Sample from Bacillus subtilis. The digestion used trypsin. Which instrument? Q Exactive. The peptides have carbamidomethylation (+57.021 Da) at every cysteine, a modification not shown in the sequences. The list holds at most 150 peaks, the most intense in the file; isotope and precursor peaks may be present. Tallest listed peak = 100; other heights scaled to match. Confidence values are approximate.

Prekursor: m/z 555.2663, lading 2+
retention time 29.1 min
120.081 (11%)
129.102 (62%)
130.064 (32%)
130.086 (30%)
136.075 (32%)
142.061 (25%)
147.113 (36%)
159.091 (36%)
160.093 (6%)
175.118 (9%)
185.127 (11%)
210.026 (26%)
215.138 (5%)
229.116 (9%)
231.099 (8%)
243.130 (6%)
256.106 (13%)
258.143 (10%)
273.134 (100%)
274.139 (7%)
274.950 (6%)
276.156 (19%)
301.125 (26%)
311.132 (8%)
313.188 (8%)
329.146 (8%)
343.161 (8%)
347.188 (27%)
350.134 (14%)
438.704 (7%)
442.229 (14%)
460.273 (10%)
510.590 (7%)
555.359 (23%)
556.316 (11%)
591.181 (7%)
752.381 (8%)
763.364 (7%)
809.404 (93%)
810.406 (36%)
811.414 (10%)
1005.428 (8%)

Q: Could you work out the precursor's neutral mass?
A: Mass (neutral) 1108.518 Da, computed as (m/z − 1.00728) × 2.

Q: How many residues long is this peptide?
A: 9 amino acid residues.

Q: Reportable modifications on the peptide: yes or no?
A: No, nothing to report.

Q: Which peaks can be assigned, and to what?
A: 129.102: y1-H2O | 130.086: y1-NH3 | 136.075: Y immonium | 147.113: y1 | 159.091: W immonium | 160.093: W immonium+i | 185.127: internal-LA | 258.143: y2-H2O | 273.134: a2 | 274.139: a2+i | 276.156: y2 | 301.125: b2 | 347.188: y3 | 350.134: internal-GYE | 460.273: y4 | 752.381: y6 | 809.404: y7 | 810.406: y7+i | 811.414: y7+2i

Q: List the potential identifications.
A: NWGYELAEK
Confidence: confident, 99%
Other contenders: nothing close

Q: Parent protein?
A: Isocitrate dehydrogenase [NADP] (icd, P39126), residues 234 to 242.